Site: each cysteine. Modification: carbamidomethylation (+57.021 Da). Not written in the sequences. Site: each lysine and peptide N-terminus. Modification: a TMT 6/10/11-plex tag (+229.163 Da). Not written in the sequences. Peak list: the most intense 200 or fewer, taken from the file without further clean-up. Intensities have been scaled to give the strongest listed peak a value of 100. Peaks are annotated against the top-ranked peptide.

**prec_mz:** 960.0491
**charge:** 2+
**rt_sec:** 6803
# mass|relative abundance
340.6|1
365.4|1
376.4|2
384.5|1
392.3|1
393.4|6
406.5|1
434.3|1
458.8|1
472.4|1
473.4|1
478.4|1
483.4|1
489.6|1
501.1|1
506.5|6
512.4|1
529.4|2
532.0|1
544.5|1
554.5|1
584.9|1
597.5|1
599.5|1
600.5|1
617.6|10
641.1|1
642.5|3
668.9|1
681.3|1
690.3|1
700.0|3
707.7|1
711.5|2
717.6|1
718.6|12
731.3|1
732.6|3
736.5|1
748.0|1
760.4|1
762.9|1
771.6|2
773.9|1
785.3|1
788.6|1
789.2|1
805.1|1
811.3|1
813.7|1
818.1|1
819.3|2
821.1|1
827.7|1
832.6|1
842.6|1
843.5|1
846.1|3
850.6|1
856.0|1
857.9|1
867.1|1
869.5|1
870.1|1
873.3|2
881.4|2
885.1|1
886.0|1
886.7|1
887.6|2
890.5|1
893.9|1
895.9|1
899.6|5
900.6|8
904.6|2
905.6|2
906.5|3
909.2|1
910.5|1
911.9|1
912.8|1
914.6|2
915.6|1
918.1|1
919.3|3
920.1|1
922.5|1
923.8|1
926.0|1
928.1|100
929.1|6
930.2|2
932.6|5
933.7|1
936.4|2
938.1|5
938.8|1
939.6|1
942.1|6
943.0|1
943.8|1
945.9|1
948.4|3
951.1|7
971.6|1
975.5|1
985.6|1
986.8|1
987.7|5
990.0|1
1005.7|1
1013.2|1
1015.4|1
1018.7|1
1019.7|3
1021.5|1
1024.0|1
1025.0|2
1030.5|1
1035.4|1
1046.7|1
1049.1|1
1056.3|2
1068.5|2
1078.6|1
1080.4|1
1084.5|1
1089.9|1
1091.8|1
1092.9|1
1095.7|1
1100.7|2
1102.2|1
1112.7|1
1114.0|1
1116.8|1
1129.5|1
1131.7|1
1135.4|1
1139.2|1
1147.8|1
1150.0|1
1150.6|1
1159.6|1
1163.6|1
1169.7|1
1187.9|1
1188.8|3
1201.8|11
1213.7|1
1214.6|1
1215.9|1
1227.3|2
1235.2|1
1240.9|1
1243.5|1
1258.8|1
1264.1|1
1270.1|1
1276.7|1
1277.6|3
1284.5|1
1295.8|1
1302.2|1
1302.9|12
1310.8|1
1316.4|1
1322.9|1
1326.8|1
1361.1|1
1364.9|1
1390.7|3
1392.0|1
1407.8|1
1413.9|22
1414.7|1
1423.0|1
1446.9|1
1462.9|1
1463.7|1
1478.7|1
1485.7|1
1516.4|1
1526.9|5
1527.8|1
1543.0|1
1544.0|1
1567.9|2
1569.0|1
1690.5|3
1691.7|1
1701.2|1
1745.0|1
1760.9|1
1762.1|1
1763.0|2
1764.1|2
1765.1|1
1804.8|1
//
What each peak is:
| m/z | ion |
|---|---|
| 617.6 | y3+ |
| 732.6 | y4+ |
| 900.6 | y6+ |
| 987.7 | y7+ |
| 1100.7 | y8+ |
| 1201.8 | y9+ |
| 1413.9 | y11+ |
| 393.4 | b1+ |
| 506.5 | b2+ |
| 718.6 | b4+ |
| 932.6 | b6+ |
| 1019.7 | b7+ |
| 1302.9 | b10+ |
| 914.6 | b6-H2O+ |
| 951.1 | precursor-H2O++ |
| 915.6 | b6-H2O+ isotope |
| 933.7 | b6+ isotope |
| 1414.7 | y11+ isotope |
Best candidate: YLPDTLSPADQLK (confident, 99%)
PTMs: only the fixed ones | Molecular formula: C82[13C]8H145N17[15N]2O26 | Matched intensity: 27% | Cleavages seen: 8 of 12 | Source protein: Mitochondrial proton/calcium exchanger protein (Letm1, Q9Z2I0) | Location: 421-433 | Observed mass: 1918.084 Da | Termini: one end was not made by the enzyme

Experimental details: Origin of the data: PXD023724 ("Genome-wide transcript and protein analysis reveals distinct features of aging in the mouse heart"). The sample derives from Mus musculus. Digestion was done with trypsin. Spectra were acquired by CID fragmentation; the instrument was Orbitrap Fusion. Expect fragment mass errors of up to 0.5 m/z.